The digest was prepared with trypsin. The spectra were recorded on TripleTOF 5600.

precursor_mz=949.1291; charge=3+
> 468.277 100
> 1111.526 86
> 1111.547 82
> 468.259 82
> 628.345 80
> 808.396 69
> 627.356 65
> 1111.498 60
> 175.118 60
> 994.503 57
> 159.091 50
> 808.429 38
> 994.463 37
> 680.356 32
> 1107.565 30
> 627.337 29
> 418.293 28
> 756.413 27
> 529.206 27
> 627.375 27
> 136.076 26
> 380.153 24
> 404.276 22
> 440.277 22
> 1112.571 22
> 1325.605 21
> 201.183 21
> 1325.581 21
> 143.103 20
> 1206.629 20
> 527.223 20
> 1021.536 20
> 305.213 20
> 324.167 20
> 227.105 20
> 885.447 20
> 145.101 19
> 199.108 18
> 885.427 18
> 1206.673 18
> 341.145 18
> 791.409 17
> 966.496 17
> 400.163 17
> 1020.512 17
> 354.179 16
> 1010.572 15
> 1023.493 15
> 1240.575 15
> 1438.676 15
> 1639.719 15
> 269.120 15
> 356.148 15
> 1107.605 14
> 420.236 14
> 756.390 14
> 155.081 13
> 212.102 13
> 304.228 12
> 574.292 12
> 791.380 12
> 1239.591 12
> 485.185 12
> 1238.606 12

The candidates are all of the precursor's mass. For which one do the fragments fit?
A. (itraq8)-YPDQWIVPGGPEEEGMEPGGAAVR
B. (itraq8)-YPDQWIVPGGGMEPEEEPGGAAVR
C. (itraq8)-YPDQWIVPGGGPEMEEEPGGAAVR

B, i.e. (itraq8)-YPDQWIVPGGGMEPEEEPGGAAVR.

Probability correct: 0.99
Peak labels: 136.076 imm(Y), 159.091 imm(W), 175.118 y1, 212.102 int(PGG), 305.213 whole tag, 341.145 int(PDQ), 354.179 int(PGGAA), 400.163 int(PGGGM), 440.277 a1, 468.277 b1, 485.185 int(EPEE), 527.223 int(PDQW), 529.206 int(PGGGME), 627.356 y7, 680.356 b3, 756.390 y8, 791.380 b4-NH3, 808.429 b4, 885.447 y9, 966.496 a5, 994.503 b5, 1107.565 b6, 1111.547 y11, 1206.629 b7, 1240.575 y12, 1639.719 y17